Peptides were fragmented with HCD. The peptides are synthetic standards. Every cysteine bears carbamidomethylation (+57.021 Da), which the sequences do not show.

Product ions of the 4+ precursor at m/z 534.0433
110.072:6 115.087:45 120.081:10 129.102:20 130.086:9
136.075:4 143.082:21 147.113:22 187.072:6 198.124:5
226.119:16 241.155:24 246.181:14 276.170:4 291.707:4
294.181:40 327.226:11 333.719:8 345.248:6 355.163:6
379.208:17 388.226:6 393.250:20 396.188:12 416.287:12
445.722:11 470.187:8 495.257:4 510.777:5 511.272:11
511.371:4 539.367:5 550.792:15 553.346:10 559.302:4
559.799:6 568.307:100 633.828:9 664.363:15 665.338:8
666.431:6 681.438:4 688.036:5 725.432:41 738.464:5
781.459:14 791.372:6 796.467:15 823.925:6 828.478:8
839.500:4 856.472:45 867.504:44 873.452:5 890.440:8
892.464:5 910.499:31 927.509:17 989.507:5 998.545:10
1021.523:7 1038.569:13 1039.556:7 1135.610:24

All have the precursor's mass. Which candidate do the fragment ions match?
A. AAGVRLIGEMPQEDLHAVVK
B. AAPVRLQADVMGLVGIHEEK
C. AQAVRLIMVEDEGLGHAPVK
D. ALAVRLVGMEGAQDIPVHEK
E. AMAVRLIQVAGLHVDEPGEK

Choice A (AAGVRLIGEMPQEDLHAVVK). Matched b and y ions by option: 21 for A, 5 for B, 5 for C, 2 for D and 2 for E.

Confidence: near certain, 99%
Fragment annotation: 568.307 is y10 2+, 115.087 is a2, 867.504 is b9, 910.499 is y8, 1135.610 is y10, 147.113 is y1, 143.082 is b2, 129.102 is y1-H2O, 379.208 is y10 3+, 226.119 is internal PQ, 664.363 is y18 3+, 781.459 is y7, 246.181 is y2, 1038.569 is y9, 416.287 is y4, 511.272 is y9-NH3 2+, 998.545 is b10, 553.346 is y5, 633.828 is y11 2+, 130.086 is y1-NH3, 333.719 is y6 2+, 470.187 is internal PQED, 1021.523 is y9-NH3, 187.072 is internal GE, 666.431 is y6, 559.799 is y10-NH3 2+, 110.072 is imm H, 355.163 is internal PQE, 345.248 is y3, 688.036 is y19 3+, 510.777 is y9-H2O 2+, 738.464 is b8, 198.124 is internal PQ-CO, 559.302 is y10-H2O 2+, 276.170 is b6-NH3 2+, 681.438 is b7